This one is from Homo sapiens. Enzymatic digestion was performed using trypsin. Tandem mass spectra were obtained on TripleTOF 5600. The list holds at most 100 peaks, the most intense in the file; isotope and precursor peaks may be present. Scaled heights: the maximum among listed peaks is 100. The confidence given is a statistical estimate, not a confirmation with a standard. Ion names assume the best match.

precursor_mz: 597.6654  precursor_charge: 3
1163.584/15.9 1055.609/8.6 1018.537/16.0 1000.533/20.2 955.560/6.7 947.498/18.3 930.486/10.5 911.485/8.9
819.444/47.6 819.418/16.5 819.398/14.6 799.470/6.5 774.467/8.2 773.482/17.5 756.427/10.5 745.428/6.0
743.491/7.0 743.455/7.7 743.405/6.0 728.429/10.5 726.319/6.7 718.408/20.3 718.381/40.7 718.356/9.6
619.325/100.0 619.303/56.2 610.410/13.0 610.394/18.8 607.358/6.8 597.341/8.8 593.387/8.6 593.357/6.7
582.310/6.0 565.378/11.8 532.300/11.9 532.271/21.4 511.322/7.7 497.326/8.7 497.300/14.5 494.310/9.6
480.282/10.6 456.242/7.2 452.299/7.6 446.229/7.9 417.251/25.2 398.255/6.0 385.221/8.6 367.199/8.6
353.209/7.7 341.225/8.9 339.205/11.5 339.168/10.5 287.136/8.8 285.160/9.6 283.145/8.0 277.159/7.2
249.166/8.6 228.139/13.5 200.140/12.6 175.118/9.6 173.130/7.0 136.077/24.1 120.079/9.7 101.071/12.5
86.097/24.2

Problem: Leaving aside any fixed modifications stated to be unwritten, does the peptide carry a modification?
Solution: No, nothing to report.

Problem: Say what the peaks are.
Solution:
* 86.097 = L/I immonium
* 101.071 = Q immonium
* 136.077 = Y immonium
* 175.118 = y(1)
* 287.136 = y(2)-NH3
* 367.199 = b(4)-NH3
* 417.251 = y(3)
* 480.282 = b(5)-NH3
* 497.300 = b(5)
* 532.271 = y(4)
* 593.357 = b(6)-NH3
* 610.394 = b(6)
* 619.303 = y(5)
* 718.381 = y(6)
* 756.427 = b(7)-NH3
* 819.418 = y(7)
* 1018.537 = y(9)
* 1055.609 = b(10)-H2O
* 1163.584 = y(10)-H2O

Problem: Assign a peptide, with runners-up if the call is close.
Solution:
- VGLNLLYAQTVSDIER, 99%

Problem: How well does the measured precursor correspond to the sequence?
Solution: The calculated m/z comes out at 597.6597, for an error of +9.5 ppm.

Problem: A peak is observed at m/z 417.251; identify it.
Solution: The signal at m/z 417.251 corresponds to y(3), namely the last 3 residues (IER), charge 1+.

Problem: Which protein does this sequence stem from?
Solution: Sorting nexin-17 (SNX17, Q15036), residues 219 to 234.